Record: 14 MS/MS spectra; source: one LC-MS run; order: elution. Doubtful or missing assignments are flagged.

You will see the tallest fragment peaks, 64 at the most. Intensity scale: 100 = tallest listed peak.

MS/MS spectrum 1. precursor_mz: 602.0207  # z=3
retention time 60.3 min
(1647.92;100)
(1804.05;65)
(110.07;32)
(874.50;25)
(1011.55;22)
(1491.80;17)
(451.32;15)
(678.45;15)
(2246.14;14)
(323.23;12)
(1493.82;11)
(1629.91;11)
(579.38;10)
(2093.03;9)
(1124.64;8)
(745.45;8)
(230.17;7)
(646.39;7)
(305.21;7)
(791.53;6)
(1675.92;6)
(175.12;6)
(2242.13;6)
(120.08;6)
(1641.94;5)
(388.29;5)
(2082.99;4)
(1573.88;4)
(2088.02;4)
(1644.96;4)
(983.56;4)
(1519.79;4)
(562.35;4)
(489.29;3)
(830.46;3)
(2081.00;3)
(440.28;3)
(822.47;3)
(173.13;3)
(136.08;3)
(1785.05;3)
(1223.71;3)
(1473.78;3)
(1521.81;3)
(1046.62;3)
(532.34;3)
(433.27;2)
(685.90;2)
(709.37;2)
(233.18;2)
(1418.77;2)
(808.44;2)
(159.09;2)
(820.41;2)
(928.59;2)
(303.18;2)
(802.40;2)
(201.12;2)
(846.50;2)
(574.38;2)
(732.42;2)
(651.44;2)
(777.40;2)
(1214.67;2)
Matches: {"(+304.21)-ESSTVFELK(+304.21)R": "90%"}
Molecular formula: C68[13C]14H136N16[15N]4O24
Error: +0.8 ppm
Order not fixed by the main ion series: S2-T4, F6-K9
Ions assigned:
y1	175.12
y9(2+)	685.90
b4	709.37
b5	808.44
prec	1804.05
immonium F	120.08
intact tag	305.21

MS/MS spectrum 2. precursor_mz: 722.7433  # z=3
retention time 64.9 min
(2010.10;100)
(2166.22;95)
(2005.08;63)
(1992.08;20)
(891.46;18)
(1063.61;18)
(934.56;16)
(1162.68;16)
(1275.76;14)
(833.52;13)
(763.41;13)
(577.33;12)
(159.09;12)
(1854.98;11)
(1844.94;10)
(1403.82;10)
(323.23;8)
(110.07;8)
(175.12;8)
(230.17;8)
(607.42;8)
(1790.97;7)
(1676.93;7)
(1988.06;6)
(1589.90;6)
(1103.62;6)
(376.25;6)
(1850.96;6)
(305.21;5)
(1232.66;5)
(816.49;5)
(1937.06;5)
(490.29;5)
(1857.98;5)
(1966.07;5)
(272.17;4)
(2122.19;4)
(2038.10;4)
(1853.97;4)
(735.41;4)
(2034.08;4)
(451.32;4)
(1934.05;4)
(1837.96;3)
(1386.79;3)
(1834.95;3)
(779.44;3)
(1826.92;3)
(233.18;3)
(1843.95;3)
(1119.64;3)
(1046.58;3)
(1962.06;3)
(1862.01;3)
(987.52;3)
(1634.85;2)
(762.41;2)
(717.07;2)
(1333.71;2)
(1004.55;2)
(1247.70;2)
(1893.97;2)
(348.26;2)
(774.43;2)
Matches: {"(+304.21)-ANSWQLVETPEK(+304.21)R": "99%"}
Molecular formula: C84[13C]14H158N22[15N]4O28
Error: -0.4 ppm
Order not fixed by the main ion series: P10-E11
Ions assigned:
y1	175.12
y2	607.42
y4	833.52
y5	934.56
y6	1063.61
y7	1162.68
y8	1275.76
y9	1403.82
y10	1589.90
y11	1676.93
y12	1790.97
b1	376.25
b2	490.29
b3	577.33
b4	763.41
b5	891.46
b6	1004.55
b7	1103.62
b8	1232.66
b9	1333.71
y4-17	816.49
y6-17	1046.58
y9-17	1386.79
b6-17	987.52
a1	348.26
a4	735.41
prec-17(3+)	717.07
prec	2166.22
immonium W	159.09
intact tag	305.21

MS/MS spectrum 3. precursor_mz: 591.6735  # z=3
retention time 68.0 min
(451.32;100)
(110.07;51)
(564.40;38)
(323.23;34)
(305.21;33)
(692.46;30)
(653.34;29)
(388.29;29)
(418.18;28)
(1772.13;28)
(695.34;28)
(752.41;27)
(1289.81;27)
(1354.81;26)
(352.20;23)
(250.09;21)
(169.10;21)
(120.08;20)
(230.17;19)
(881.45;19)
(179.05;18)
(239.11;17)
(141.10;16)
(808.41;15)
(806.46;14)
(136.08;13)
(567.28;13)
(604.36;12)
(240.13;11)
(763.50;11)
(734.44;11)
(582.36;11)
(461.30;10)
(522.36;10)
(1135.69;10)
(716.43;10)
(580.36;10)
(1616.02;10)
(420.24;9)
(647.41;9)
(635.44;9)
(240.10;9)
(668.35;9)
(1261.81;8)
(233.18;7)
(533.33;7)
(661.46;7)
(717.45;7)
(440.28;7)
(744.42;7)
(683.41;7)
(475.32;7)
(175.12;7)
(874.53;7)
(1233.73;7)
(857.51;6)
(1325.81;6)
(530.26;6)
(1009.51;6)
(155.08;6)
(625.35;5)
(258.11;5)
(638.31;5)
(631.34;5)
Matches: {"(+304.21)-VATASLDQTMK(+304.21)": "90%"}
Molecular formula: C64[13C]14H135N15[15N]4O24S
Error: -0.7 ppm
Order not fixed by the main ion series: V1-A2, T3-A4, L6-Q8
Ions assigned:
y1	451.32
y2	582.36
y3	683.41
b2	475.32
b4	647.41
b5	734.44
b5-18	716.43
intact tag	305.21

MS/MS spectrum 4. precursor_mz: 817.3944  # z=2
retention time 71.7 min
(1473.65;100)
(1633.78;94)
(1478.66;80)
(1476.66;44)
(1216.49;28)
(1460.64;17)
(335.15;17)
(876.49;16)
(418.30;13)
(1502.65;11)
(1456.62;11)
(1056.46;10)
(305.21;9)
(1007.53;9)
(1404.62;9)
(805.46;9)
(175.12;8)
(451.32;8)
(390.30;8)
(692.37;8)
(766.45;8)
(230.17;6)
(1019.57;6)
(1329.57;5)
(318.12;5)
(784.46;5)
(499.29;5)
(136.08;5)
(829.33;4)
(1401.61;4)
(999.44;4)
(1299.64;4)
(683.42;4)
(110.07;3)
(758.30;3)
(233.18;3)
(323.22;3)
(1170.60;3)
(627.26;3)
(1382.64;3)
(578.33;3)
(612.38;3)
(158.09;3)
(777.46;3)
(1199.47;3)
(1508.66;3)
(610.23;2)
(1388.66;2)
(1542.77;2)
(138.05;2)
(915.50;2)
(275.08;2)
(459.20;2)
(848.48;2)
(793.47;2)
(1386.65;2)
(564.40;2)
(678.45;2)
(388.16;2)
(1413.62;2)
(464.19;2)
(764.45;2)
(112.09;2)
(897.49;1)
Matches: {"(+304.21)-IC(+57.02)GGLAMYEC(+57.02)R": "99%"}
Molecular formula: C62[13C]7H113N17[15N]2O20S3
Error: -0.3 ppm
Order not fixed by the main ion series: none
Ions assigned:
y1	175.12
y2	335.15
y3	464.19
y4	627.26
y5	758.30
y6	829.33
y8	999.44
y9	1056.46
y10	1216.49
b1	418.30
b2	578.33
b4	692.37
b5	805.46
b6	876.49
b7	1007.53
b8	1170.60
b9	1299.64
y1-17	158.09
y2-17	318.12
y4-17	610.23
y10-17	1199.47
a1	390.30
a5	777.46
prec	1633.78
int C(+57.02)GG	275.08
int C(+57.02)GGL	388.16
immonium R-17	112.09
immonium Y	136.08
intact tag	305.21

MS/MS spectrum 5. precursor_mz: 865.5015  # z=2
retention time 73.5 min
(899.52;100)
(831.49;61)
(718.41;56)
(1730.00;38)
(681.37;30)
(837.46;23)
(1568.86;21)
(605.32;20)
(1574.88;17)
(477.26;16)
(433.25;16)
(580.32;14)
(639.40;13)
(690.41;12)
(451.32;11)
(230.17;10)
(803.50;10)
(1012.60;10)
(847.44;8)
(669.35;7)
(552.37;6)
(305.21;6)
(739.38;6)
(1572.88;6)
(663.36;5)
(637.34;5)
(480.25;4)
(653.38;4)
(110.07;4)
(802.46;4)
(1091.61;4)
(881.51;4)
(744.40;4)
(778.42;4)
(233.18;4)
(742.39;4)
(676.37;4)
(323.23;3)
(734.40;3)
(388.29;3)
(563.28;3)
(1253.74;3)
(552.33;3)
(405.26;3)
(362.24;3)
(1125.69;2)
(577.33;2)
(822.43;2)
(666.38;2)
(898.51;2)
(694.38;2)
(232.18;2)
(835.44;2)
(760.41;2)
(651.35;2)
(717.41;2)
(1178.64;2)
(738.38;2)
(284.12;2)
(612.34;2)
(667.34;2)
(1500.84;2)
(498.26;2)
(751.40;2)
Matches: {"(+304.21)-GDQLIPYSTK(+304.21)": "99%"}
Molecular formula: C66[13C]14H130N14[15N]4O23
Error: -1.3 ppm
Order not fixed by the main ion series: none
Ions assigned:
y1	451.32
y2	552.37
y3	639.40
y4	802.46
y5	899.52
y6	1012.60
y7	1125.69
y8	1253.74
b1	362.24
b2	477.26
b3	605.32
b4	718.41
b5	831.49
b7	1091.61
b8	1178.64
y5-18	881.51
a3	577.33
a4	690.41
a5	803.50
prec	1730.00
intact tag	305.21

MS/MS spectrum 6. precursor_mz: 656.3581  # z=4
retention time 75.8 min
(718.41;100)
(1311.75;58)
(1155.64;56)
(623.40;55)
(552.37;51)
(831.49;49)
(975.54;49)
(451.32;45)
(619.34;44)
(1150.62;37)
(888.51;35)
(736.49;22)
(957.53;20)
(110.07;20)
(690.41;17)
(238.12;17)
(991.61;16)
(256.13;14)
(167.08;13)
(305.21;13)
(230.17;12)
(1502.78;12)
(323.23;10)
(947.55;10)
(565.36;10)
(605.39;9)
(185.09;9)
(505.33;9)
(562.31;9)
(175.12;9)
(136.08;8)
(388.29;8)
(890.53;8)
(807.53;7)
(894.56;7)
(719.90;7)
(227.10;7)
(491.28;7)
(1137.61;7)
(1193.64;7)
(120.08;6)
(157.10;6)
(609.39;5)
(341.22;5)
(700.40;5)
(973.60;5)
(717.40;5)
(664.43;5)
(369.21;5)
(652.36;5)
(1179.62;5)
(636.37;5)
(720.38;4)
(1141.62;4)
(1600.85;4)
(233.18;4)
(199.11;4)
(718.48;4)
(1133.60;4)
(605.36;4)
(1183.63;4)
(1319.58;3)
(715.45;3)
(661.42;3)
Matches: {"(+304.21)-SIMM(+15.99)DGK(+304.21)DVMPEVNK(+304.21)": "45%", "(+304.21)-SIM(+15.99)MDGK(+304.21)DVMPEVNK(+304.21)": "40%", "another sequence or form": "15%"}
These differ only in where the modification sits.
Ions assigned, assuming the first:
y1	451.32
y2	565.36
y3	664.43
y5	890.53
b2	505.33
b3	636.37
b8	1502.78
intact tag	305.21

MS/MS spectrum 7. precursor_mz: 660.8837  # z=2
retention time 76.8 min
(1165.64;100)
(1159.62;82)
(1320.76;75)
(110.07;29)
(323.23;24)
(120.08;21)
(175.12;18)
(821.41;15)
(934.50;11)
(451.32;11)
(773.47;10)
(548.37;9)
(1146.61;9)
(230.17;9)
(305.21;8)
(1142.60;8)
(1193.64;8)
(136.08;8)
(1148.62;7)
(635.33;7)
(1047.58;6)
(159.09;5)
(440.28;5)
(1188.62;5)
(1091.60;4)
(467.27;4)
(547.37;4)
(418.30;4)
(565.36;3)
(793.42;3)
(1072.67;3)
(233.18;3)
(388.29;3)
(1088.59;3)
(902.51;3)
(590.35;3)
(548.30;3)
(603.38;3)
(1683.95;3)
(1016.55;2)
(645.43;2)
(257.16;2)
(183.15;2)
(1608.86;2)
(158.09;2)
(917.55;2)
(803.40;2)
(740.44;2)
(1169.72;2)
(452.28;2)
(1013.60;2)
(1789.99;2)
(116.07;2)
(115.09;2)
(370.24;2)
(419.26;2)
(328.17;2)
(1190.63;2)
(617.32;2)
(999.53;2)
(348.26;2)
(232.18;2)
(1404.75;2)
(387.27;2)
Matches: {"(+304.21)-NESWILVR": "99%"}
Molecular formula: C54[13C]7H98N14[15N]2O16
Error: +0.5 ppm
Order not fixed by the main ion series: none
Ions assigned:
y1	175.12
y3	387.27
y6	773.47
y7	902.51
b1	419.26
b2	548.30
b3	635.33
b4	821.41
b5	934.50
b6	1047.58
y1-17	158.09
y2-17	257.16
y3-17	370.24
b3-18	617.32
b4-18	803.40
a4	793.42
prec	1320.76
immonium W	159.09
intact tag	305.21

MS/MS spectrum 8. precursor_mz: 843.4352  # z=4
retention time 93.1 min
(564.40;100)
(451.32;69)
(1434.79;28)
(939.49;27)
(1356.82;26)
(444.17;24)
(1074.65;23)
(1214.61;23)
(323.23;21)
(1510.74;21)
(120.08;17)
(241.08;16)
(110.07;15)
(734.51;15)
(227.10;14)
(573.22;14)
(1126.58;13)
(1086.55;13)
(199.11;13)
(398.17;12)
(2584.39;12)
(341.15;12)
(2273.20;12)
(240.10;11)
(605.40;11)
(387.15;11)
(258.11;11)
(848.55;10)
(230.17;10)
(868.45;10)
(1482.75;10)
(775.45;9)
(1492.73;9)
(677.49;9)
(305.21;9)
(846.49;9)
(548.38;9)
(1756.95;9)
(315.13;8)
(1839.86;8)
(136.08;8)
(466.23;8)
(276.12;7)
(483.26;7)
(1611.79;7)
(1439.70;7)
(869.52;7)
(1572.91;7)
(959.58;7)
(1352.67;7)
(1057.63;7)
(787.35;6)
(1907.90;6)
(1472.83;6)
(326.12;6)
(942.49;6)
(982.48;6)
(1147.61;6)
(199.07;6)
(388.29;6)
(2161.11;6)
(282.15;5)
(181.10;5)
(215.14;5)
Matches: {"(+42.01)-SEQGELTPTILEEGRTEPESAPENGILK(+304.21)": "90%"}
Molecular formula: C138[13C]7H237N35[15N]2O54
Error: +0.1 ppm
Order not fixed by the main ion series: S1-Q3, L6-T7, P8-I10, L11-A21, P22-E23
Ions assigned:
y1	451.32
y2	564.40
y3	677.49
y4	734.51
y5	848.55
y7	1074.65
y18	2273.20
y21	2584.39
b3	387.15
b4	444.17
b5	573.22
b7	787.35
y6-18	959.58
y7-17	1057.63
b2-18	241.08
int EQG	315.13
int PEN	341.15
int PENG	398.17
intact tag	305.21

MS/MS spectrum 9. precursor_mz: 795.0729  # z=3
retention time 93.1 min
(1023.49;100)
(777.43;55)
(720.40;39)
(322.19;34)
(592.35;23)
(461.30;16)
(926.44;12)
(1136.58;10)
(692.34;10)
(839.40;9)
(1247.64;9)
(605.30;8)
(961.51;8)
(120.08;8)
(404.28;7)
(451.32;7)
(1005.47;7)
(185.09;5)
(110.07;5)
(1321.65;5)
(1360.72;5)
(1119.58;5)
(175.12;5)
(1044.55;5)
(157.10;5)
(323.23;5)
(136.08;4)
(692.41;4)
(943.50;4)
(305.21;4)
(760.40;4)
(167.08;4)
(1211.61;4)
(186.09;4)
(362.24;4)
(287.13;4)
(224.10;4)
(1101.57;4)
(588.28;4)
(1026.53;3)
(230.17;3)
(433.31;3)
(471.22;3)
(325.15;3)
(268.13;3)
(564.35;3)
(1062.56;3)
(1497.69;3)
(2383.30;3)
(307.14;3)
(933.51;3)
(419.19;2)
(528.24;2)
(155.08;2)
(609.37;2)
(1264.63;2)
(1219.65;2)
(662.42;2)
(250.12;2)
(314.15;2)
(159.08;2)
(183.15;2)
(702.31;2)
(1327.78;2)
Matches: {"(+304.21)-GVMQGPSTGQLPSFSPADFR": "99%"}
Molecular formula: C99[13C]7H164N26[15N]2O32S
Error: +0.3 ppm
Order not fixed by the main ion series: P6-S7, P16-D18
Ions assigned:
y1	175.12
y2	322.19
y5	605.30
y6	692.34
y7	839.40
y8	926.44
y9	1023.49
y10	1136.58
y11	1264.63
y12	1321.65
b1	362.24
b2	461.30
b3	592.35
b4	720.40
b5	777.43
b7	961.51
b8	1062.56
b9	1119.58
b10	1247.64
b11	1360.72
y5-17	588.28
y9-18	1005.47
b5-17	760.40
b7-18	943.50
b8-18	1044.55
b9-18	1101.57
a2	433.31
a3	564.35
a4	692.41
a7	933.51
a10	1219.65
int GP	155.08
int PS-28	157.10
int TG	159.08
int PS-18	167.08
int PS	185.09
int QG	186.09
int TGQ	287.13
int PSFS	419.19
int PSTGQ	471.22
immonium F	120.08
intact tag	305.21

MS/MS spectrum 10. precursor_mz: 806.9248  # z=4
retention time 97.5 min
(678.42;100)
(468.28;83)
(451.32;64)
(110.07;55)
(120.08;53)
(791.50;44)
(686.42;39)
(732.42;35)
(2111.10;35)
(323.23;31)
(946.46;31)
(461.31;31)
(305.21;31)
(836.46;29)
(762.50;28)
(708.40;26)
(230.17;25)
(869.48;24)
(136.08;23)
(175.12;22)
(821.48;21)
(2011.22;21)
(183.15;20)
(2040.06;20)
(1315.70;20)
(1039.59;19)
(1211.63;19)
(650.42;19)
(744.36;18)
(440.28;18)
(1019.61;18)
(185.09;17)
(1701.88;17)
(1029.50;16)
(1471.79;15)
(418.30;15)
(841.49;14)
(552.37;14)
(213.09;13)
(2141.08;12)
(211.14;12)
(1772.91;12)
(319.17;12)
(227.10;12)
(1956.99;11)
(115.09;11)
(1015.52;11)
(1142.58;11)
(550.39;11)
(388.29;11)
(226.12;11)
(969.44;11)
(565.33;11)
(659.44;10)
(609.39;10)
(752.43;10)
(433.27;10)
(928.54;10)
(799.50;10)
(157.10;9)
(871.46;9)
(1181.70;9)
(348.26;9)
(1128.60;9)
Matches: {"(+304.21)-YPLIIDPSGQATEFIM(+15.99)NEYK(+304.21)DR": "90%"}
Molecular formula: C133[13C]14H228N30[15N]4O44S
Error: -0.6 ppm
Order not fixed by the main ion series: I5-D6, P7-M16, N17-D21
Ions assigned:
y1	175.12
y6	1128.60
b1	468.28
b2	565.33
b3	678.42
b4	791.50
b6	1019.61
y7-64	1211.63
y9-64	1471.79
y11-64	1701.88
y12-64	1772.91
a1	440.28
a3	650.42
immonium F	120.08
immonium Y	136.08
intact tag	305.21

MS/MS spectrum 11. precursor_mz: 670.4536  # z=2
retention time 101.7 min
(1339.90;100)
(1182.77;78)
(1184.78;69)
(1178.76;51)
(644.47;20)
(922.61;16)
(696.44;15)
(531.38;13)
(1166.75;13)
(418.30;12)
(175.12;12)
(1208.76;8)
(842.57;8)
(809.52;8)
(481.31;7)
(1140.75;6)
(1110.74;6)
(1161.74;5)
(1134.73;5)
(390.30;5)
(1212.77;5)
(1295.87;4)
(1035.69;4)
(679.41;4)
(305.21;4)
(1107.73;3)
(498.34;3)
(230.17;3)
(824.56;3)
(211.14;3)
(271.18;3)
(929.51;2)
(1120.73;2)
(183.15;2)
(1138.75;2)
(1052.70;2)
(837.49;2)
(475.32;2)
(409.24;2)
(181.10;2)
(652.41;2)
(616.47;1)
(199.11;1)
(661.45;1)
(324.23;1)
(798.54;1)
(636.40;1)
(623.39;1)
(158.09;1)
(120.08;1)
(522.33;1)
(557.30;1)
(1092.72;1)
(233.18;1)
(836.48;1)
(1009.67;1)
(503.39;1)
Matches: {"(+304.21)-LLLPTPLLR": "99%"}
Molecular formula: C58[13C]7H115N13[15N]2O14
Error: +0.2 ppm
Order not fixed by the main ion series: P4-T5, P6-L7
Ions assigned:
y1	175.12
y4	498.34
y6	696.44
y7	809.52
y8	922.61
b1	418.30
b2	531.38
b3	644.47
b5	842.57
b7	1052.70
y1-17	158.09
y2-17	271.18
y4-17	481.31
y6-17	679.41
b5-18	824.56
a1	390.30
a2	503.39
a3	616.47
prec-18(2+)	661.45
prec	1339.90
int LLP	324.23
int LPTP	409.24
int PTPLL	522.33
intact tag	305.21

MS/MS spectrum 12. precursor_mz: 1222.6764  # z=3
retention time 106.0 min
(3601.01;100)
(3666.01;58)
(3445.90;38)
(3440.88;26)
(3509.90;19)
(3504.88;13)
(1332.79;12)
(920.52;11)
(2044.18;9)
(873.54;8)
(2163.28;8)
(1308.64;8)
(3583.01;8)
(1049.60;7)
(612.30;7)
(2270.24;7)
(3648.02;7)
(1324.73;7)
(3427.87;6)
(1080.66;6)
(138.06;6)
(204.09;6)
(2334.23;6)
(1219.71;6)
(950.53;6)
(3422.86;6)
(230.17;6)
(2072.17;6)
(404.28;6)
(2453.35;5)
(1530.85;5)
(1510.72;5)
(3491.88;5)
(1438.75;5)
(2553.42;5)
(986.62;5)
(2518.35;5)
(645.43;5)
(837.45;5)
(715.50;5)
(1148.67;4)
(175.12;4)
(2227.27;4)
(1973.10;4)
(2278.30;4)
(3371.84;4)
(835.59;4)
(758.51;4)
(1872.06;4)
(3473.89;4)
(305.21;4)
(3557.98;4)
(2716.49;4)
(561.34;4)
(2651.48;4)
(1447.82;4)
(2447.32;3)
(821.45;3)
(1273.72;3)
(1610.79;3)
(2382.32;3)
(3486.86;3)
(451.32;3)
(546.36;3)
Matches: {"(+304.21)-VK(+304.21)EDEDDK(+304.21)TVM(+15.99)DLAVVLFETATLR": "99%"}
Molecular formula: C143[13C]21H272N32[15N]6O52S
Error: +0.5 ppm
Order not fixed by the main ion series: K2-D4, E5-D6, F18-E19, T20-L23
Ions assigned:
y1	175.12
y5	561.34
y7	837.45
y8	950.53
y9	1049.60
y10	1148.67
y11	1219.71
y12	1332.79
y13	1447.82
y17	2227.27
b1	404.28
b4	1080.66
b6	1324.73
b8	1872.06
b9	1973.10
b10	2072.17
b12	2334.23
b13	2447.32
b14	2518.35
b16	2716.49
b23	3491.88
y14-64	1530.85
y17-64	2163.28
y18-64	2278.30
b12-64	2270.24
b15-64	2553.42
b23-18	3473.89
a10	2044.18
prec	3666.01
intact tag	305.21

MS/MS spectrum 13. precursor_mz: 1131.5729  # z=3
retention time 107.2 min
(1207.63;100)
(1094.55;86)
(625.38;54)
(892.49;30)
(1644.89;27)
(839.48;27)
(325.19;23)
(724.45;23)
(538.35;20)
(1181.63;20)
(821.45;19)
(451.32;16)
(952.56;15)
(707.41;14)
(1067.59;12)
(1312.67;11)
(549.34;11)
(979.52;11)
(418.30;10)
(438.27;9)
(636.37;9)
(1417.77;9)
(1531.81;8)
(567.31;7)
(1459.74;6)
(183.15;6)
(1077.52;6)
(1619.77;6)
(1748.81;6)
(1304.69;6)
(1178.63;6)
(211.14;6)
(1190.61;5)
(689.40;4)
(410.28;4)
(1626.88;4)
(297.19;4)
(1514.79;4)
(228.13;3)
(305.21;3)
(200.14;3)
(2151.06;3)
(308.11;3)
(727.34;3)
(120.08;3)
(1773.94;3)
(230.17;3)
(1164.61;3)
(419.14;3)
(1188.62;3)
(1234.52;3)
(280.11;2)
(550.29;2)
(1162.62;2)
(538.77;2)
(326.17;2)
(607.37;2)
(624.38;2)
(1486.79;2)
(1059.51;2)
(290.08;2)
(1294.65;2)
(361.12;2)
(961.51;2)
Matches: {"(+304.21)-LMSANASDLPLNIEC(+57.02)FMNDLDVSSK(+304.21)": "99%"}
Molecular formula: C133[13C]14H240N32[15N]4O48S3
Error: +0.3 ppm
Order not fixed by the main ion series: none
Ions assigned:
y1	451.32
y2	538.35
y3	625.38
y4	724.45
y5	839.48
y6	952.56
y7	1067.59
y8	1181.63
y9	1312.67
y10	1459.74
y11	1619.77
y12	1748.81
b1	418.30
b2	549.34
b3	636.37
b4	707.41
b5	821.45
b6	892.49
b7	979.52
b8	1094.55
b9	1207.63
b10	1304.69
b11	1417.77
b12	1531.81
b13	1644.89
b14	1773.94
y3-18	607.37
y8-17	1164.61
y9-18	1294.65
b4-18	689.40
b7-18	961.51
b8-17	1077.52
b9-17	1190.61
b12-17	1514.79
b13-18	1626.88
int LP-28	183.15
int LN-28	200.14
int LP	211.14
int LN	228.13
int C(+57.02)F-28	280.11
int EC(+57.02)	290.08
int C(+57.02)F	308.11
int PLN	325.19
int DLP	326.17
int MND	361.12
int LPLN	438.27
int PLNIE	567.31
int PLNIEC(+57.02)	727.34
immonium F	120.08
intact tag	305.21

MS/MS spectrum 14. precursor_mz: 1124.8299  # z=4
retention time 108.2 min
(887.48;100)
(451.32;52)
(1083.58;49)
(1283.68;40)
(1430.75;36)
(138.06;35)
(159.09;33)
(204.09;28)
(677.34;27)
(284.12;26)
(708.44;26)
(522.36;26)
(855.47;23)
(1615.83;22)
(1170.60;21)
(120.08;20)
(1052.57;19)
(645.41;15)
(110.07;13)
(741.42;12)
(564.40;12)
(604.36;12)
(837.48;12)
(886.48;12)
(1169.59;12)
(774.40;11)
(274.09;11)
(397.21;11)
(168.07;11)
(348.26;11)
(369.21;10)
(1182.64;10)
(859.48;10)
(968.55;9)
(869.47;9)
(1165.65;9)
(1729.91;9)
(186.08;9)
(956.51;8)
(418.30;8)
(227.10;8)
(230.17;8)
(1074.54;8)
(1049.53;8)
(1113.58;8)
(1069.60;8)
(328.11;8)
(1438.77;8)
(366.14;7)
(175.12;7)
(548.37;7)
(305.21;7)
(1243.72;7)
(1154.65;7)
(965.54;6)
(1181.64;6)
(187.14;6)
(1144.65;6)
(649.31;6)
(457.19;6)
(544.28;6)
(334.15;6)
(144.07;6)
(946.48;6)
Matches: {"(+304.21)-GGEEPLPEGLFWLLVTGQM(+15.99)PTEEQVSWLSQEWAK(+304.21)": "90%"}
Molecular formula: C194[13C]14H313N43[15N]4O61S
Error: -0.0 ppm
Order not fixed by the main ion series: G1-E4, P7-E8, W12-L13, L14-V25, S26-W27
Ions assigned:
y1	451.32
y2	522.36
y3	708.44
y4	837.48
y5	965.54
y6	1052.57
y7	1165.65
y9	1438.77
b4	677.34
b5	774.40
b6	887.48
b8	1113.58
b9	1170.60
b10	1283.68
b11	1430.75
b13	1729.91
b6-18	869.47
a6	859.48
int EP	227.10
int PEG	284.12
int FW	334.15
int LPEG	397.21
int PTEE	457.19
int PEGLF	544.28
immonium F	120.08
immonium W	159.09
intact tag	305.21

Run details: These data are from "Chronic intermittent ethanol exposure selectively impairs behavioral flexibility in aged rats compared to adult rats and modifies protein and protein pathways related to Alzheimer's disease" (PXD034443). Organism: Rattus norvegicus. Conditions of this sample: material: hippocampus; time: young adult (8 weeks old at start); tmt mix: ethanol gavage and water gavage rats; fraction: 6. Proteolysis was carried out with trypsin. The experiment used Q Exactive HF as its mass spectrometer.